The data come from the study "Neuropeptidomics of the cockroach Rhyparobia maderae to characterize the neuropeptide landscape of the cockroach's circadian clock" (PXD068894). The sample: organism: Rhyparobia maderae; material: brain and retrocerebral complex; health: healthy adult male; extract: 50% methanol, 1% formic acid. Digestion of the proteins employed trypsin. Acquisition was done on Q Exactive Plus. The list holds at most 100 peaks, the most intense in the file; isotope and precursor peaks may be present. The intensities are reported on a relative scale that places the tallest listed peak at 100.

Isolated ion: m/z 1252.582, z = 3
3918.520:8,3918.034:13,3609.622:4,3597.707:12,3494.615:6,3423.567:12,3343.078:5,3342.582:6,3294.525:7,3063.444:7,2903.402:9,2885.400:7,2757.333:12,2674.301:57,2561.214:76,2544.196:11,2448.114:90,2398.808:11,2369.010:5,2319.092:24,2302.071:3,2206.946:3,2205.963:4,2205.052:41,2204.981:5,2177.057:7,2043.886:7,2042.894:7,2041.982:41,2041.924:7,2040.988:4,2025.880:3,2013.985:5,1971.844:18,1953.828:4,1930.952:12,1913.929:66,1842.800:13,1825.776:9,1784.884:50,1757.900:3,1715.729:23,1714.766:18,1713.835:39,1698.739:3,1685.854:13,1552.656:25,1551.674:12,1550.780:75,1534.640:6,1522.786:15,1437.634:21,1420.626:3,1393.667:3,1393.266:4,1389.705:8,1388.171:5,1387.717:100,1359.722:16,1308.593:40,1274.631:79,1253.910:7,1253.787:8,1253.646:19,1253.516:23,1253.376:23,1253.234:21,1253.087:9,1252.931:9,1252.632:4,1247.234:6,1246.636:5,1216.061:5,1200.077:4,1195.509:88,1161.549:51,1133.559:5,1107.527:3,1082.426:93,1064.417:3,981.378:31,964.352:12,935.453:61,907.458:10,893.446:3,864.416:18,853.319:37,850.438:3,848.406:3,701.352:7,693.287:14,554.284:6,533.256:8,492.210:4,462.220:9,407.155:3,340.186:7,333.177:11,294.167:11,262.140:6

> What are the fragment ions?
y2 (262.140), b2 (294.167), y3 (333.177), int PEL (340.186), int YNE (407.155), y4 (462.220), int YAEQ (492.210), y5 (533.256), b4 (554.284), y6 (693.287), b5 (701.352), y7 (853.319), b6 (864.416), a7 (907.458), b7 (935.453), y8-NH3 (964.352), y8 (981.378), y9-H2O (1064.417), y9 (1082.426), a9 (1133.559), b9 (1161.549), y10 (1195.509), b19-NH3 2+ (1216.061), a10 (1246.636), b10 (1274.631), y11 (1308.593), a11 (1359.722), b11 (1387.717), b22 2+ (1388.171), y12 (1437.634), a12 (1522.786), y13-NH3 (1534.640), b12 (1550.780), y13 (1551.674), a13 (1685.854), b13 (1713.835), b14 (1784.884), y15-NH3 (1825.776), y15 (1842.800), b15 (1913.929), y16-H2O (1953.828), y16 (1971.844), a16 (2013.985), b16 (2041.982), y17 (2042.894), y17 13C (2043.886), a17 (2177.057), b17 (2205.052), b18-NH3 (2302.071), b18 (2319.092), y19 (2369.010), b19 (2448.114), b20-NH3 (2544.196), b20 (2561.214), b21 (2674.301), b22-H2O (2757.333), b23-H2O (2885.400), b23 (2903.402), b24 (3063.444), b26 (3294.525), b27 (3423.567), b29 (3609.622)

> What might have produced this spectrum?
RHPYFYAPELLYYAEQYNEILTQC[Carbamidomethyl]C[Carbamidomethyl]AEADK 0.99

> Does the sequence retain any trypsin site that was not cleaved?
Uncut after R1; total 1.

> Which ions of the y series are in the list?
y2, y3, y4, y5, y6, y7, y8, y9, y10, y11, y12, y13, y15, y16, y17 and y19.